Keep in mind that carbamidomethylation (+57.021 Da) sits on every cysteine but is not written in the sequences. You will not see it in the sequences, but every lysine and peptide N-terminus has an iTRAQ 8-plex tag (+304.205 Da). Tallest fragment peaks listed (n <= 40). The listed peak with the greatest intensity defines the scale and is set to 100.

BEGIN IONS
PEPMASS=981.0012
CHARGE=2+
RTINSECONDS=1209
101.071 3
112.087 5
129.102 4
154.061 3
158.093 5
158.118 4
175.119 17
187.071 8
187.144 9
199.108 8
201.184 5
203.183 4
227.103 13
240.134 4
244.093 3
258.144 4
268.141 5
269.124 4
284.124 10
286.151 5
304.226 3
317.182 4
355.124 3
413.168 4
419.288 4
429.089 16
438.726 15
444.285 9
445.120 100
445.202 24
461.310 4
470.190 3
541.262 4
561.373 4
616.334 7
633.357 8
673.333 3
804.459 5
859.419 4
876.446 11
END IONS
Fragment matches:
101.071 → imm. Q
112.087 → imm. R-17
158.093 → y1-17
175.119 → y1
286.151 → y2-17
461.310 → b1
616.334 → b3-17
633.357 → b3
673.333 → b11^2
859.419 → b6-17
876.446 → b6
Suggested sequence: RGDGADPEGEGVTLQR
Estimated confidence: good, 90%
Alternatives: none
Elemental formula: C73[13C]7H133N26[15N]O30 | Share of listed intensity explained: 20% | Backbone bonds with an ion: 5 of 15 | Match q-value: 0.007 | Protein: Large neutral amino acids transporter small subunit 1 (Slc7a5, Q63016) | Protein positions: 34-49

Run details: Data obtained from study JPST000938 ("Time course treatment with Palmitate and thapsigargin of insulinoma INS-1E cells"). organism=Rattus rattus. Conditions of this sample: material: INS-1E insulinoma cells; strain: INS-1E. The digest was prepared with trypsin. Fragmentation: HCD; instrument: LTQ Orbitrap Velos.